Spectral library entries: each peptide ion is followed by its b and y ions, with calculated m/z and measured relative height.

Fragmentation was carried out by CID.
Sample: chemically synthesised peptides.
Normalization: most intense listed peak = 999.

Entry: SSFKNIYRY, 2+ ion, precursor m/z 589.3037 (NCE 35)
1. 322.140 10 (b3)
2. 338.182 100 (y2)
3. 339.184 20 (b6^2+)
4. 420.716 30 (b7^2+)
5. 428.737 150 (y6^2+)
6. 450.235 30 (b4)
7. 498.767 220 (b8^2+)
8. 501.246 280 (y3)
9. 502.272 390 (y7^2+)
10. 545.788 130 (y8^2+)
11. 564.278 70 (b5)
12. 614.330 270 (y4)
13. 677.362 70 (b6)
14. 728.373 999 (y5)
15. 840.425 40 (b7)
16. 856.468 180 (y6)
17. 1003.536 50 (y7)

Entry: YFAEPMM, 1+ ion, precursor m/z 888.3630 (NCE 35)
1. 281.099 60 (y2)
2. 311.139 60 (b2)
3. 378.152 999 (y3)
4. 382.176 30 (b3)
5. 507.194 70 (y4)
6. 511.219 210 (b4)
7. 578.231 60 (y5)
8. 608.271 40 (b5)
9. 725.300 20 (y6)
10. 739.312 320 (b6)

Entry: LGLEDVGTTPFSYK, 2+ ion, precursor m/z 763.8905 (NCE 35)
1. 284.197 60 (b3)
2. 310.176 40 (y2)
3. 397.208 50 (y3)
4. 413.239 80 (b4)
5. 422.216 20 (y7^2+)
6. 500.261 30 (y9^2+)
7. 528.266 150 (b5)
8. 544.277 20 (y4)
9. 622.296 60 (y11^2+)
10. 627.335 290 (b6)
11. 641.329 470 (y5)
12. 678.838 90 (y12^2+)
13. 684.356 110 (b7)
14. 707.348 130 (y13^2+)
15. 742.377 330 (y6)
16. 785.404 40 (b8)
17. 843.425 160 (y7)
18. 886.452 80 (b9)
19. 900.446 999 (y8)
20. 999.515 220 (y9)
21. 1114.542 220 (y10)
22. 1130.573 40 (b11)
23. 1217.605 20 (b12)
24. 1243.584 100 (y11)
25. 1380.668 30 (b13)

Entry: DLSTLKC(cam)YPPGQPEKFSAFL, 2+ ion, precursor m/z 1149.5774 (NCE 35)
1. 530.282 50 (b5)
2. 584.308 20 (y5)
3. 658.377 30 (b6)
4. 659.346 20 (y12^2+)
5. 712.403 100 (y6)
6. 740.877 30 (y13^2+)
7. 818.408 130 (b7)
8. 820.893 20 (y14^2+)
9. 841.445 10 (y7)
10. 857.927 20 (b15^2+)
11. 884.940 110 (y15^2+)
12. 931.461 110 (b16^2+)
13. 938.498 450 (y8)
14. 941.482 60 (y16^2+)
15. 974.977 30 (b17^2+)
16. 981.471 440 (b8)
17. 992.006 50 (y17^2+)
18. 1010.496 160 (b18^2+)
19. 1035.522 200 (y18^2+)
20. 1066.557 40 (y9)
21. 1078.524 80 (b9)
22. 1084.030 190 (b19^2+)
23. 1092.064 659 (y19^2+)
24. 1123.578 100 (y10)
25. 1175.577 10 (b10)
26. 1220.631 160 (y11)
27. 1232.598 40 (b11)
28. 1317.684 999 (y12)
29. 1360.657 330 (b12)
30. 1480.747 130 (y13)
31. 1586.752 70 (b14)
32. 1640.778 140 (y14)
33. 1714.847 30 (b15)
34. 1768.873 60 (y15)